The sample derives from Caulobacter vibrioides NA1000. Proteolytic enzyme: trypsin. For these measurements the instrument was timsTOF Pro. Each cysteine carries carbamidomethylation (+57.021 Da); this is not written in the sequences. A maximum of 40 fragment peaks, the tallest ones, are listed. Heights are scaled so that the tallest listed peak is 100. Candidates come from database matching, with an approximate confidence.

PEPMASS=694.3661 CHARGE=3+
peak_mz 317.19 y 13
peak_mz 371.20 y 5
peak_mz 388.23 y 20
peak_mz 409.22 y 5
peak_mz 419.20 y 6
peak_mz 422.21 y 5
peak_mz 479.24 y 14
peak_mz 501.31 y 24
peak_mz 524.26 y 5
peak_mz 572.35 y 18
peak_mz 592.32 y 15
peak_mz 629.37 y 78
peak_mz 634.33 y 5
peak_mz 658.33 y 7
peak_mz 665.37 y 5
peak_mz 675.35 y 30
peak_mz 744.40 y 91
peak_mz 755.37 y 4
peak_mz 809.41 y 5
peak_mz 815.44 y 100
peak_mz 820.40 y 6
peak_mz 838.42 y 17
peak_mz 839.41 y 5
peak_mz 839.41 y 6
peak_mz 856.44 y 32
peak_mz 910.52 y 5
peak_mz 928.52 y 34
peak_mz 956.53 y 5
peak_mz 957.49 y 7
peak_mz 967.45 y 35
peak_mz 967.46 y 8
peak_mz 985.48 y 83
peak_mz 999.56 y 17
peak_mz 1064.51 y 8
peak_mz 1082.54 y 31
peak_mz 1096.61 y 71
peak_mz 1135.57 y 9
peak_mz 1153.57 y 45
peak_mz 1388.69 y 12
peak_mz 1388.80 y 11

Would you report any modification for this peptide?
No.

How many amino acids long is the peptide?
The peptide is 21 residues long.

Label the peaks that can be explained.
317.19 y3+, 371.20 y4-NH3+, 388.23 y4+, 422.21 b4+, 479.24 b5+, 501.31 y5+, 572.35 y6+, 592.32 b6+, 629.37 y7+, 675.35 b7-H2O+, 744.40 y8+, 755.37 b15++, 815.44 y9+, 838.42 b8-H2O+, 839.41 b8-NH3+, 856.44 b8+, 910.52 y10-H2O+, 928.52 y10+, 967.46 b9-H2O+, 985.48 b9+, 999.56 y11+, 1064.51 b10-H2O+, 1082.54 b10+, 1096.61 y12+, 1153.57 b11+

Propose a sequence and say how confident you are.
1. QGHVGLTYEPALADGALAAAR | secure, 99%